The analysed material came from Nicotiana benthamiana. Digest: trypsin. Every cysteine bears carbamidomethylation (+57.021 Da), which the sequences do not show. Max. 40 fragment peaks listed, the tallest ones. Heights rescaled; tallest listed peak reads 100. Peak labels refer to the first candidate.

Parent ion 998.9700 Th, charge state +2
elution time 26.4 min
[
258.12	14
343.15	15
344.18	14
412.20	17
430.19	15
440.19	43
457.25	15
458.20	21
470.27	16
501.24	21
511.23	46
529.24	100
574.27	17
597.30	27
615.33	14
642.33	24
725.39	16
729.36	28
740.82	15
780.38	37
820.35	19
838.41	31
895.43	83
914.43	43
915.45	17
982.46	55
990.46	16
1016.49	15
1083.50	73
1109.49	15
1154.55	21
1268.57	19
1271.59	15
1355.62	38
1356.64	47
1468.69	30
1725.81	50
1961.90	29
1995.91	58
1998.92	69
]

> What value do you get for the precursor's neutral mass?
That works out to 1995.925 Da: (m/z − 1.00728) × 2.

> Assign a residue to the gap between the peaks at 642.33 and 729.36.
The gap is 87.03, which matches serine (S), residue mass 87.03.

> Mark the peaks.
258.12 -> internal AW, 440.19 -> b4-H2O, 458.20 -> b4, 501.24 -> a5, 511.23 -> b5-H2O, 529.24 -> b5, 642.33 -> b6, 729.36 -> b7, 838.41 -> y7, 895.43 -> y8, 914.43 -> b9, 982.46 -> y9, 990.46 -> p-NH3 2+, 1083.50 -> y10, 1154.55 -> y11, 1268.57 -> y12, 1355.62 -> y13, 1468.69 -> y14, 1725.81 -> y16

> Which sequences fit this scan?
EAAWAISNATSGGSYDQIR [confident, 99%]

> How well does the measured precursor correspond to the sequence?
Theory gives m/z 998.9716; the error is then -1.6 ppm.